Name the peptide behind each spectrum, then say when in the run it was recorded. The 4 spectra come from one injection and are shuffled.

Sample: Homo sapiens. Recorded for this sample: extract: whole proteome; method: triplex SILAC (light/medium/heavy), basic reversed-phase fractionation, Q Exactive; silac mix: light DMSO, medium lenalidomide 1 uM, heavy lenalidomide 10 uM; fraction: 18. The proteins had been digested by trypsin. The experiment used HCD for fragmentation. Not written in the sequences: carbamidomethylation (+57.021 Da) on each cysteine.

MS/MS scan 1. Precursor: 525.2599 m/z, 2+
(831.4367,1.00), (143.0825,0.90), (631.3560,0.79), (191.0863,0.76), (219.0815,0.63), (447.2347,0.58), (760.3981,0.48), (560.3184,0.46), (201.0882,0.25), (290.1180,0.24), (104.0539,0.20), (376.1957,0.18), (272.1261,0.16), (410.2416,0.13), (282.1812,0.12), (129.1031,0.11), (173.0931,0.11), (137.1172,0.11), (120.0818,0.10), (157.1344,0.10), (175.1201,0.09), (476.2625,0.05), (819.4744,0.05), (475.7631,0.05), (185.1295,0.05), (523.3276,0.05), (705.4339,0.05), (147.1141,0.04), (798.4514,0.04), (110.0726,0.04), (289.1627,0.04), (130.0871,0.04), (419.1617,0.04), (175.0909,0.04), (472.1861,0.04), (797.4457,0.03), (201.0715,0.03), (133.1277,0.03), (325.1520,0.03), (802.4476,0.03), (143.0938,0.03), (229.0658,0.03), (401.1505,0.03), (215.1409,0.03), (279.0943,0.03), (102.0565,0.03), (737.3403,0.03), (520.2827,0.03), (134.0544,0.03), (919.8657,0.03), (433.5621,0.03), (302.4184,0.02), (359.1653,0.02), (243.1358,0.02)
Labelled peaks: y1 +R = 175.1201; y2 +N = 289.1627; y3 +S = 376.1957; y4 +A = 447.2347; y5 +L = 560.3184; y6 +A = 631.3560; y7 +E = 760.3981; y8 +A = 831.4367; b2 +SM = 219.0815; b3 +A = 290.1180; b4 +E = 419.1617; y3-17 = 359.1653; b2-18 = 201.0715; b4-18 = 401.1505; b5-18 = 472.1861; a2 = 191.0863; internal AL-28 = 157.1344; internal AE-28 = 173.0931; internal AL = 185.1295; internal AE = 201.0882; internal AEA = 272.1261; imm. E = 102.0565; imm. M = 104.0539
First choice: SMAEALASNR
Estimated confidence: very high
Next best: none in contention
Recorded at 28.5 min

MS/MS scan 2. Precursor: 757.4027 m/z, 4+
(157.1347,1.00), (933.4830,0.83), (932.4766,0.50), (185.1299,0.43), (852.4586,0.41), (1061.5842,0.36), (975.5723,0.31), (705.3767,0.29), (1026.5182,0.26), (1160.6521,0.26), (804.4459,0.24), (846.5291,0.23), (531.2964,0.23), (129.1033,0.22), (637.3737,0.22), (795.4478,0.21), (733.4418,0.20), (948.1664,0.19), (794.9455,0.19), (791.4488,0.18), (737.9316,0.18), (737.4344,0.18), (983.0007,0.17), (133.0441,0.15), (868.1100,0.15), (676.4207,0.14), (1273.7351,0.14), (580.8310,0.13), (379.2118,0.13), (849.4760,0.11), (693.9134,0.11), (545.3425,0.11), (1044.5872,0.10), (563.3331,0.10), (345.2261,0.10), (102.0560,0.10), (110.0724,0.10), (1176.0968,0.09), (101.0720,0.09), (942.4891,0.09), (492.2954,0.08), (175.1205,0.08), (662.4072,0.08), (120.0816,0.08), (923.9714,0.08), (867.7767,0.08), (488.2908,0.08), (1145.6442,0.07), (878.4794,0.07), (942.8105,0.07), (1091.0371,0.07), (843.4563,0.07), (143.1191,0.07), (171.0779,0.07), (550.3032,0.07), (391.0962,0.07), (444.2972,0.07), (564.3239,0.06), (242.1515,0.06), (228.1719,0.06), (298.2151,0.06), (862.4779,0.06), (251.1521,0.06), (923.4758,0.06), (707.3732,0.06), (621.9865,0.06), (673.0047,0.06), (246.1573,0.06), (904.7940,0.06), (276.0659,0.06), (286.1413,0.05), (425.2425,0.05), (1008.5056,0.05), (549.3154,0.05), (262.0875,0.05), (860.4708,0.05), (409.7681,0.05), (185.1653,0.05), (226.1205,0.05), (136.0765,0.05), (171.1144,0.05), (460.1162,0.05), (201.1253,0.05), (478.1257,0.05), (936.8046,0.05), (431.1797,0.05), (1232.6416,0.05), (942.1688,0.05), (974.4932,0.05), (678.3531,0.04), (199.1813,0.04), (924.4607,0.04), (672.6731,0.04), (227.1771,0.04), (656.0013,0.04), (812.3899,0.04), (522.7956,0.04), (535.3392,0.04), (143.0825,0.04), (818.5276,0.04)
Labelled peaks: y1 +R = 175.1205; y2 +A = 246.1573; y3 +V = 345.2261; y4 +V = 444.2972; y5 +T = 545.3425; y6 +C = 705.3767; y7 +V = 804.4459; y8 +E = 933.4830; y9 +K = 1061.5842; y9^2+ = 531.2964; y10 +V = 1160.6521; y10^2+ = 580.8310; y11 +I = 1273.7351; y11^2+ = 637.3737; y12^2+ +I = 693.9134; y13^2+ +S = 737.4344; y14^2+ +D = 794.9455; y15^2+ +D = 852.4586; y16^2+ +C = 932.4766; y16^3+ = 621.9865; y17^2+ +T = 983.0007; y18^2+ +S = 1026.5182; y19^2+ +E = 1091.0371; y21^2+ +GL = 1176.0968; y22^2+ +L = 1232.6416; y23^3+ +H = 867.7767; y25^3+ +LQ = 948.1664; b2 +AI = 185.1299; b3 +L = 298.2151; b5 +QH = 563.3331; b6 +L = 676.4207; b7 +G = 733.4418; b8 +L = 846.5291; b9 +E = 975.5723; b9^2+ = 488.2908; y15-18^2+ = 843.4563; y16-18^2+ = 923.4758; y16-17^2+ = 923.9714; b10-18 = 1044.5872; b10-18^2+ = 522.7956; b11-18 = 1145.6442; b18-18^2+ = 974.4932; a2 = 157.1347; a5 = 535.3392; a8 = 818.5276; internal LG-28 = 143.1191; internal LG = 171.1144; internal IL-28 = 199.1813; internal SI = 201.1253; internal IL = 227.1771; internal VK = 228.1719; internal LQ = 242.1515; internal HL = 251.1521; internal TC = 262.0875; internal CD = 276.0659; internal LQH = 379.2118; internal CDD = 391.0962; internal DDSI = 431.1797; internal CDDS = 478.1257; internal ILQH = 492.2954; imm. Q = 101.0720; imm. E = 102.0560; imm. H = 110.0724; imm. C(cam) = 133.0441; y13^2+ iso1 = 737.9316; y14^2+ iso1 = 795.4478; y23^3+ iso1 = 868.1100
First choice: AILQHLGLESTCDDSIIVKEVCTVVAR
Estimated confidence: very high
Next best: none in contention
Recorded at 85.3 min

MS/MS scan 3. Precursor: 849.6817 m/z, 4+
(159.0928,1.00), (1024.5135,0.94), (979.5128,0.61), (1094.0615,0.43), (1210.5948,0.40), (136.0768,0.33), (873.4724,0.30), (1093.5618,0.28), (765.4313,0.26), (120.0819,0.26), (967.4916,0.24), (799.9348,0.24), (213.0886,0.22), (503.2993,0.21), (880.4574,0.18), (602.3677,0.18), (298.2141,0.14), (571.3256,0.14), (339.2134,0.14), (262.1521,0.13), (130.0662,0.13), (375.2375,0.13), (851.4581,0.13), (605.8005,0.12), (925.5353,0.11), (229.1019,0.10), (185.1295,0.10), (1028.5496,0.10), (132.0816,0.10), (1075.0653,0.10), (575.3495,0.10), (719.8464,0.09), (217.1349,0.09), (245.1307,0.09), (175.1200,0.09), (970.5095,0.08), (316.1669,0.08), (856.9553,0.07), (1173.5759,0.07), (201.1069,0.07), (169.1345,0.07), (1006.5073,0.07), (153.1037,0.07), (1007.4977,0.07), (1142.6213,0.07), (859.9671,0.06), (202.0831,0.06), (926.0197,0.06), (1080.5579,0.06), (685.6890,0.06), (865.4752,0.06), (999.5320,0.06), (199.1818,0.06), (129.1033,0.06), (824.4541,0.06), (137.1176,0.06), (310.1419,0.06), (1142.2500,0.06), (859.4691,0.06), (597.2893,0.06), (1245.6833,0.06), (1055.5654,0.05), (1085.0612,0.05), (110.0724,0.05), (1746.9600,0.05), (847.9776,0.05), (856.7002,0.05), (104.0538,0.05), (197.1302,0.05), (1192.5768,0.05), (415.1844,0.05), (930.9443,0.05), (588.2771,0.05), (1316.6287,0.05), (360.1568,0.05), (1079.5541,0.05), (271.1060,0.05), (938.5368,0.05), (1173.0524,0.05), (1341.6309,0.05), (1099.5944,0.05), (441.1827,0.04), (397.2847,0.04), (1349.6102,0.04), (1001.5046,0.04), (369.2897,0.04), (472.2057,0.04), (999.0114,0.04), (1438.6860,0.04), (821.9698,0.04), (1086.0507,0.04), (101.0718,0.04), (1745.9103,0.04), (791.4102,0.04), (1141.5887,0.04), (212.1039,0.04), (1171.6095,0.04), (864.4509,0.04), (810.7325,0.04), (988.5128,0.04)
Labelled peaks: y1 +R = 175.1200; y2 +S = 262.1521; y3 +L = 375.2375; y4 +Q = 503.2993; y5 +V = 602.3677; y6 +Y = 765.4313; y7 +D = 880.4574; y8 +S = 967.4916; y9 +G = 1024.5135; y10 +W = 1210.5948; y10^2+ = 605.8005; y11 +M = 1341.6309; y12 +P = 1438.6860; y12^2+ = 719.8464; b2 +IA = 185.1295; b3 +L = 298.2141; b4 +V = 397.2847; b14^2+ = 799.9348; b15^2+ +F = 873.4724; b17^2+ +PD = 979.5128; b18^3+ +P = 685.6890; b19^2+ +M = 1093.5618; b20^3+ +W = 791.4102; y9-18 = 1006.5073; y10-18 = 1192.5768; y10-17^2+ = 597.2893; b17-18^2+ = 970.5095; a4 = 369.2897; internal PV-28 = 169.1345; internal PV = 197.1302; internal PM-28 = 201.1069; internal PD = 213.0886; internal FP-28 = 217.1349; internal PM = 229.1019; internal FP = 245.1307; internal PDP = 310.1419; internal FPD = 360.1568; internal PMW = 415.1844; internal PDPM = 441.1827; internal PMWG = 472.2057; imm. Q = 101.0718; imm. M = 104.0538; imm. F = 120.0819; imm. Y = 136.0768; imm. W = 159.0928; b19^2+ iso1 = 1094.0615
First choice: IALVKNDRPVEFSEFPDPMWGSDYVQLSR
Estimated confidence: very high
Next best: none in contention
Recorded at 83.8 min

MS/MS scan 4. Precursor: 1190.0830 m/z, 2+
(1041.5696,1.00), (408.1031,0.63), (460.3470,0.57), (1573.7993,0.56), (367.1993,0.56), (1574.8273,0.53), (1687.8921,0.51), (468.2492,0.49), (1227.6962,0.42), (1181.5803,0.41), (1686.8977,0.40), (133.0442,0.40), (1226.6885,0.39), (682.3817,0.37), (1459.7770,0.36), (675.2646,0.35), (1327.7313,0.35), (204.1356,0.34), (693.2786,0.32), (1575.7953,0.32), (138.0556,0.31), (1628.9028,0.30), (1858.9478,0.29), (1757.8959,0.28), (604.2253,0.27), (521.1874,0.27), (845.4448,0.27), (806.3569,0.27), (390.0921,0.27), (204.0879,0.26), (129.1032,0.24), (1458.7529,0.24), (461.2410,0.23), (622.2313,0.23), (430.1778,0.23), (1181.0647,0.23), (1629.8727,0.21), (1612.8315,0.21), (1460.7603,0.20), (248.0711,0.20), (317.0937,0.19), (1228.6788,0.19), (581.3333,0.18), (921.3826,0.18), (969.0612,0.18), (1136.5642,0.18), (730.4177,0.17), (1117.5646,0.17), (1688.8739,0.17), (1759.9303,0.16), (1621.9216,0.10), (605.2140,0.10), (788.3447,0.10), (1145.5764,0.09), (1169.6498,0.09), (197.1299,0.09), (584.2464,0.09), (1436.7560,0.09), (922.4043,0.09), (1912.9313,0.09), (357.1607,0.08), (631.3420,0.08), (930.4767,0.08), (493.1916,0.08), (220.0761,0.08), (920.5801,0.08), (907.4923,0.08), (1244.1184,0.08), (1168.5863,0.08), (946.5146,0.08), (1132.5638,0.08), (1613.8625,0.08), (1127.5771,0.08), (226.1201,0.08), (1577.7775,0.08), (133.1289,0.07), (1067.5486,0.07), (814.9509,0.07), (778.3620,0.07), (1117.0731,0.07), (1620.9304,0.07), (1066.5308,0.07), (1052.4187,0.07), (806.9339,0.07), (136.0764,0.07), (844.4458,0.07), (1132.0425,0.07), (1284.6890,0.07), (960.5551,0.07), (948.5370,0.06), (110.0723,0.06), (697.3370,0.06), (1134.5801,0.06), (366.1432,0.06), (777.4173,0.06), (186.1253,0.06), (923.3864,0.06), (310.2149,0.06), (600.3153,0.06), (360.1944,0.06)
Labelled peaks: y2 +GK = 204.1356; y3 +Y = 367.1993; y4 +T = 468.2492; y5 +L = 581.3333; y6 +T = 682.3817; y7 +Y = 845.4448; y9 +PV = 1041.5696; y10 +K = 1169.6498; y11 +G = 1226.6885; y12 +T = 1327.7313; y13 +M = 1458.7529; y14 +D = 1573.7993; y15 +L = 1686.8977; y16 +A = 1757.8959; y17 +T = 1858.9478; y19^2+ +CL = 1066.5308; b2 +CS = 248.0711; b3 +C = 408.1031; b4 +L = 521.1874; b5 +T = 622.2313; b6 +A = 693.2786; b7 +L = 806.3569; b8 +D = 921.3826; b9 +M = 1052.4187; y1-18 = 129.1032; y2-18 = 186.1253; b3-18 = 390.0921; b5-18 = 604.2253; b6-18 = 675.2646; b7-18 = 788.3447; a1 = 133.0442; a2 = 220.0761; a4 = 493.1916; a7 = 778.3620; p-18^2+ = 1181.0647; p-17^2+ = 1181.5803; internal PV = 197.1299; internal PVY = 360.1944; internal PVYT = 461.2410; imm. Y = 136.0764; y11 iso1 = 1227.6962; y15 iso1 = 1687.8921
First choice: CSCLTALDMTGKPVYTLTYGK
Estimated confidence: very high
Next best: none in contention
Recorded at 68.6 min